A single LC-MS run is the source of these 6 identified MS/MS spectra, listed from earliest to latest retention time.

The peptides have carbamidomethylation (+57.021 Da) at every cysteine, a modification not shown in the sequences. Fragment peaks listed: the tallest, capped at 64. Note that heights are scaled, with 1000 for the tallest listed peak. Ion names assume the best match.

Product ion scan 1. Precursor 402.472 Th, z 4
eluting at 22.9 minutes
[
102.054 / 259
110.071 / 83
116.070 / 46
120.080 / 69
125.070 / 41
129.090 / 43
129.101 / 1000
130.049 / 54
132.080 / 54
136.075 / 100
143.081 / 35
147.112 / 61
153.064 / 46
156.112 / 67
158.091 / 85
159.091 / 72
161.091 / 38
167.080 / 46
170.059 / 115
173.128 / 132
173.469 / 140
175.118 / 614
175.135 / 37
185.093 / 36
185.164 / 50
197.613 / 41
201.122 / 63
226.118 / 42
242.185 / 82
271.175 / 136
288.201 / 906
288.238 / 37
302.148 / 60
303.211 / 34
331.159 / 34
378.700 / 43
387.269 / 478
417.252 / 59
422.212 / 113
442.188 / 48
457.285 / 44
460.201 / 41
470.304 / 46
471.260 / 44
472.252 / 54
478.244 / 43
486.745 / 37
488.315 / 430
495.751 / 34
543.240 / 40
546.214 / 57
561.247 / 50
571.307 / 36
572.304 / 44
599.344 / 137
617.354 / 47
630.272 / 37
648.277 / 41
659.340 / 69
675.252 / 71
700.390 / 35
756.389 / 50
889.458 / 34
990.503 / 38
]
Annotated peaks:
  175.118 y1 +R
  288.201 y2 +I
  387.269 y3 +V
  488.315 y4 +T
  617.354 y5 +E
  242.185 b2 +IK
  889.458 b8
  990.503 b9 +T
  495.751 b9^2
  158.091 y1-NH3
  271.175 y2-NH3
  470.304 y4-H2O
  599.344 y5-H2O
  700.390 y6-H2O
  486.745 b9-H2O^2
  173.128 internal TV-CO
  201.122 internal TV
  331.159 internal KSD
  460.201 internal SDKE
  102.054 imm E
Best match: IKSDKETSTETVIR
Match confidence: 98%
Alternative assignments: -
Bonds covered: 7 of 13; Order not shown by the fragments: I1-K2, S3-S8

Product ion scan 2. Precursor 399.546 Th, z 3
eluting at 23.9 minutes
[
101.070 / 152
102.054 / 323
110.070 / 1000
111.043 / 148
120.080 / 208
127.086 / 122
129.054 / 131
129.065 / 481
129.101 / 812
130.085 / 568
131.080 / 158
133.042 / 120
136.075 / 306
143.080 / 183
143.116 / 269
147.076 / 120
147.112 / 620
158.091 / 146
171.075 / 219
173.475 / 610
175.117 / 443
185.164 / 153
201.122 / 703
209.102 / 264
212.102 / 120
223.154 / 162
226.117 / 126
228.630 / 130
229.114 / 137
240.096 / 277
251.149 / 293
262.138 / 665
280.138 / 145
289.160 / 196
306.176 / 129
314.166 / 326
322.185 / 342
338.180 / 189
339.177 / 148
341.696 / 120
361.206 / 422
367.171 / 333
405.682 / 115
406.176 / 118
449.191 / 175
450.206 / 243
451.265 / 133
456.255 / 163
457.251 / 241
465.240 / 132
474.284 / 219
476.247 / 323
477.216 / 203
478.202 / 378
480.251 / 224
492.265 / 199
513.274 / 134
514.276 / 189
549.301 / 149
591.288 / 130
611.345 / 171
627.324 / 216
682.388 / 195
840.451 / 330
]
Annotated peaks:
  147.112 y1 +K
  262.138 y2 +D
  361.206 y3 +V
  474.284 y4 +I
  611.345 y5 +H
  306.176 y5^2
  682.388 y6 +A
  341.696 y6^2
  840.451 y8 +SA
  229.114 b2 +VE
  129.101 y1-H2O
  130.085 y1-NH3
  476.247 y9-NH3^2
  201.122 a2
  280.138 internal AAH
  322.185 internal AHI
  367.171 internal SAAH
  465.240 internal HIVD
  101.070 imm Q
  102.054 imm E
  110.070 imm H
Best match: VEQSAAHIVDK
Match confidence: 99%
Alternative assignments: -
Bonds covered: 8 of 10; Order not shown by the fragments: V1-E2, S4-A5

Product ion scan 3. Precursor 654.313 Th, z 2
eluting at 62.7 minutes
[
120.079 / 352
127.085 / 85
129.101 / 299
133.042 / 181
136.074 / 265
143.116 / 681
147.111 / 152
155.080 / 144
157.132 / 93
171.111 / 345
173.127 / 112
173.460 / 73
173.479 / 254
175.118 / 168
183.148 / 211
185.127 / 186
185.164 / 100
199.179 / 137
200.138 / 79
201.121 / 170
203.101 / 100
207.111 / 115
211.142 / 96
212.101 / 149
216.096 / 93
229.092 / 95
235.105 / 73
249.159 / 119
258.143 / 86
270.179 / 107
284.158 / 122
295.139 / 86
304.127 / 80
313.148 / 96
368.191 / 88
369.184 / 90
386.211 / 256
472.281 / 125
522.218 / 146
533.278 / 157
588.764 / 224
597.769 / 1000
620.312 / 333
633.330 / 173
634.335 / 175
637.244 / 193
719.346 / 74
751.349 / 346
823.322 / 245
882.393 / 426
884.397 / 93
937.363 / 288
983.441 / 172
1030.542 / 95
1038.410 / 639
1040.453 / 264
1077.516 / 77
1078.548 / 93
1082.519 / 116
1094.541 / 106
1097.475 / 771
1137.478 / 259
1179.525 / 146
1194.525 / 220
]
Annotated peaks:
  175.118 y1 +R
  386.211 y3 +PN
  533.278 y4 +F
  620.312 y5 +S
  751.349 y6 +M
  882.393 y7 +M
  983.441 y8 +T
  1040.453 y9 +G
  1097.475 y10 +G
  1194.525 y11 +P
  597.769 y11^2
  211.142 b2 +LP
  369.184 y3-NH3
  588.764 y11-H2O^2
  183.148 a2
  212.101 internal PGG
  216.096 internal GGT
  313.148 internal PGGT
  120.079 imm F
Best match: LPGGTMMSFPNR
Match confidence: 99%
Alternative assignments: -
Bonds covered: 10 of 11; Order not shown by the fragments: P10-N11

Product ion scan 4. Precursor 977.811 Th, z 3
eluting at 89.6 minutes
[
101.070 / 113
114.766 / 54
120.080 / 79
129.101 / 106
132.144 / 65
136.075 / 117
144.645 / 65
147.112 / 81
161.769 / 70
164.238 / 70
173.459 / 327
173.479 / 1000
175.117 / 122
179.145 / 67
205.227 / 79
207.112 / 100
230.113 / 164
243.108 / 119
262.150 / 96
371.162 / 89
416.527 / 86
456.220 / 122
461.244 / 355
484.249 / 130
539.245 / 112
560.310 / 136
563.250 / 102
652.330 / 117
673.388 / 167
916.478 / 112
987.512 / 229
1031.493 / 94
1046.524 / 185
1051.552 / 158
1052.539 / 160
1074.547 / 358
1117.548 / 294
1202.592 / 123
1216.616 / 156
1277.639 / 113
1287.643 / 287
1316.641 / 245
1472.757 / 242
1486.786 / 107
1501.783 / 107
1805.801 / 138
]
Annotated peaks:
  175.117 y1 +R
  262.150 y2 +S
  461.244 y4 +QA
  560.310 y5 +V
  673.388 y6 +L
  916.478 y8 +NE
  987.512 y9 +A
  1074.547 y10 +S
  1202.592 y11 +Q
  1316.641 y12 +N
  563.250 b5
  207.112 a2
  101.070 imm Q
  120.080 imm F
Best match: SFQEAQANLNEAAAGLNQSANELVQASR
Match confidence: 90%
Alternative assignments: -
Bonds covered: 11 of 27; Order not shown by the fragments: S1-A5, Q6-L16, N21-E22, Q25-A26

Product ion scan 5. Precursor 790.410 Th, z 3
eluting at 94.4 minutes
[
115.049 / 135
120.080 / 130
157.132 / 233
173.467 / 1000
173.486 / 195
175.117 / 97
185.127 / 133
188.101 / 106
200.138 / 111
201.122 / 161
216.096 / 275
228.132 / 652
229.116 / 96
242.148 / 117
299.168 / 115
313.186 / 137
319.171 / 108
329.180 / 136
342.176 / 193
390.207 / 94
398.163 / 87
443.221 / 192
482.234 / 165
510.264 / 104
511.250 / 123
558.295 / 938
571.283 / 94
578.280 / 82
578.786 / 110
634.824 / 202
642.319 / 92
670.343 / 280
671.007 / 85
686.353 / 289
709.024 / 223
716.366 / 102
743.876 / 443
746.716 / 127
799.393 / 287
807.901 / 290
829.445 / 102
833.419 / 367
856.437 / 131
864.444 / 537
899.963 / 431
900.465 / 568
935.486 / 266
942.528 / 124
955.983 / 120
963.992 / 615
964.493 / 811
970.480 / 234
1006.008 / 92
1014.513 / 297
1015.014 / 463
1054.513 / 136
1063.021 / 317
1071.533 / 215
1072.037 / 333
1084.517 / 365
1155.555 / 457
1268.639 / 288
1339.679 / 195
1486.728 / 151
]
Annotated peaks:
  571.283 y5
  642.319 y6 +A
  1014.513 b9
  1486.728 b13
  743.876 b13^2
  807.901 b14^2 +Q
  864.444 b15^2 +L
  899.963 b16^2 +A
  964.493 b17^2 +E
  200.138 y2-H2O
  201.122 y2-NH3
  342.176 b6-H2O^2
  799.393 b14-NH3^2
  955.983 b17-NH3^2
  313.186 internal QLA
  900.465 b16^2+i
Best match: KLAEMQAELDKQTQLAESHAK
Match confidence: 90%
Alternative assignments: -
Bonds covered: 6 of 20; Order not shown by the fragments: K1-L9, D10-T13, S18-K21

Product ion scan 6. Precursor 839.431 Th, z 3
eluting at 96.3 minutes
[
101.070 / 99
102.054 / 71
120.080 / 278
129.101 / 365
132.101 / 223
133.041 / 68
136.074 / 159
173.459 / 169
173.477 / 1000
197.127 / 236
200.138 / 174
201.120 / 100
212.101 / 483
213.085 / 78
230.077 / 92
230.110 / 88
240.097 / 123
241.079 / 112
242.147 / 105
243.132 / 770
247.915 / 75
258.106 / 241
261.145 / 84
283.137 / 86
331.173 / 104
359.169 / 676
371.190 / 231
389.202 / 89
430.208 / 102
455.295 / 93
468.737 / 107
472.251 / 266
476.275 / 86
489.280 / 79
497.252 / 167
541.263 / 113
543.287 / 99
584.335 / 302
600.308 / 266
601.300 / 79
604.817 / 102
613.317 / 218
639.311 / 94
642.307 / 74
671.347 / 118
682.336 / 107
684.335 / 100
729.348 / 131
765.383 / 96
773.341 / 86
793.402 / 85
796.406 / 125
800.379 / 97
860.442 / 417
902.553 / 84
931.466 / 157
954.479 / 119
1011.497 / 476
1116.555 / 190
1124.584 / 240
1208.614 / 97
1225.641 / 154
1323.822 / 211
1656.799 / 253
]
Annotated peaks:
  132.101 y1 +L
  261.145 y2 +E
  389.202 y3 +Q
  860.442 y7
  931.466 y8 +A
  455.295 b4
  584.335 b5 +E
  796.406 b7 +PD
  954.479 b9 +GT
  1011.497 b10 +G
  1124.584 b11 +L
  1225.641 b12 +T
  613.317 b12^2
  793.402 b15^2 +CSL
  1656.799 b16 +A
  243.132 y2-H2O
  371.190 y3-H2O
  468.737 b9-H2O^2
  497.252 b10-H2O^2
  1208.614 b12-NH3
  604.817 b12-NH3^2
  684.335 b13-H2O^2
  283.137 internal APN
  359.169 internal PNF
  430.208 internal APNF
  472.251 internal PNFL
  600.308 internal PNFLQ
  729.348 internal PNFLQE
  101.070 imm Q
  102.054 imm E
  120.080 imm F
  133.041 imm C(cam)
Best match: KLNVEPDGTGLTCSLAPNFLQEL
Match confidence: 99%
Alternative assignments: -
Bonds covered: 12 of 22; Order not shown by the fragments: K1-V4, P6-D7, G8-T9, C13-L15, P17-L20

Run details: Sample organism: Labeo rohita. Experimental condition: material: intestine tissue; treatment: vehicle (PBS injection); time: 48 hours post infection. The proteins had been digested by trypsin. Note that the data were acquired on Orbitrap Fusion with HCD fragmentation.